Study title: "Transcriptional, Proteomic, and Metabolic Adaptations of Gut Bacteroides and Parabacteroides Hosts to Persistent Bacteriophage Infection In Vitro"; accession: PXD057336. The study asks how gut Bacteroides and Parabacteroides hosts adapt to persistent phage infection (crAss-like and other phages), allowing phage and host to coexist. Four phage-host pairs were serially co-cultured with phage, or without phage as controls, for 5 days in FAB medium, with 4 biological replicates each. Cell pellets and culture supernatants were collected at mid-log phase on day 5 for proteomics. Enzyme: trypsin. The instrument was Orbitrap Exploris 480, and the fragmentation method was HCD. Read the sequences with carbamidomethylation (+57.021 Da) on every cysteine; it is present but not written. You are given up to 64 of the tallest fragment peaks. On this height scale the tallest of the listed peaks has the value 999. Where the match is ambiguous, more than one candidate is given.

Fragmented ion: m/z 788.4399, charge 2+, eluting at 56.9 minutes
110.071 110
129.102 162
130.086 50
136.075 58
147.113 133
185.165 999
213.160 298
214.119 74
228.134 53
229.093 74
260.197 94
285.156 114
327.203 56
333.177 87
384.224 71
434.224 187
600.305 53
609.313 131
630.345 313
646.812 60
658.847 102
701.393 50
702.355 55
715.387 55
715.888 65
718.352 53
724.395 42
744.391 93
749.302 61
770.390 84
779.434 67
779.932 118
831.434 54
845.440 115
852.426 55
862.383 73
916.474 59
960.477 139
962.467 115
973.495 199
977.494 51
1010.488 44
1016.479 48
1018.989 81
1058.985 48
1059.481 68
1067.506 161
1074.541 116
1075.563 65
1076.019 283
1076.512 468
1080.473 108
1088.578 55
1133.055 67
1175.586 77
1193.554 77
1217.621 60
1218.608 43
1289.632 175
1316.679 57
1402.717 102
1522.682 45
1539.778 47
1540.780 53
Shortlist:
* AFRDVELEKEVLK (prob. 99%)
Molecular formula: C71H118N18O22 | Calculated mass: 1574.8668 Da | Intensity explained: 20% | Cleavages seen: 7 of 12 | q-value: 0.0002 | Order taken from the database: A1-E6
Ion assignments:
110.071 110 n/a
129.102 162 y1-H2O
130.086 50 y1-NH3
136.075 58 n/a
147.113 133 y1
185.165 999 n/a
213.160 298 n/a
214.119 74 n/a
228.134 53 n/a
229.093 74 n/a
260.197 94 y2
285.156 114 n/a
327.203 56 n/a
333.177 87 n/a
384.224 71 n/a
434.224 187 n/a
600.305 53 b10-H2O++
609.313 131 b10++
630.345 313 n/a
646.812 60 n/a
658.847 102 b11++
701.393 50 n/a
702.355 55 n/a
715.387 55 b12++
715.888 65 b12++ isotope
718.352 53 b6
724.395 42 n/a
744.391 93 n/a
749.302 61 n/a
770.390 84 n/a
779.434 67 parent-H2O++
779.932 118 parent-NH3++
831.434 54 b7
845.440 115 n/a
852.426 55 n/a
862.383 73 n/a
916.474 59 n/a
960.477 139 b8
962.467 115 n/a
973.495 199 n/a
977.494 51 n/a
1010.488 44 n/a
1016.479 48 n/a
1018.989 81 n/a
1058.985 48 n/a
1059.481 68 n/a
1067.506 161 n/a
1074.541 116 n/a
1075.563 65 n/a
1076.019 283 n/a
1076.512 468 n/a
1080.473 108 n/a
1088.578 55 b9
1133.055 67 n/a
1175.586 77 n/a
1193.554 77 n/a
1217.621 60 b10
1218.608 43 n/a
1289.632 175 n/a
1316.679 57 b11
1402.717 102 n/a
1522.682 45 n/a
1539.778 47 n/a
1540.780 53 n/a
Further peaks fit a co-eluting peptide: VINNGYYHLNTTGATNPVTGEK (3+, m/z 788.39): b2 213.160, b3 327.203, y3 333.177, y4 434.224, y6 630.345, y7 744.391, y8 845.440, y9 916.474, y10 973.495, b9 1074.541, y12 1175.586, b11 1289.632, y14 1402.717, y15 1539.778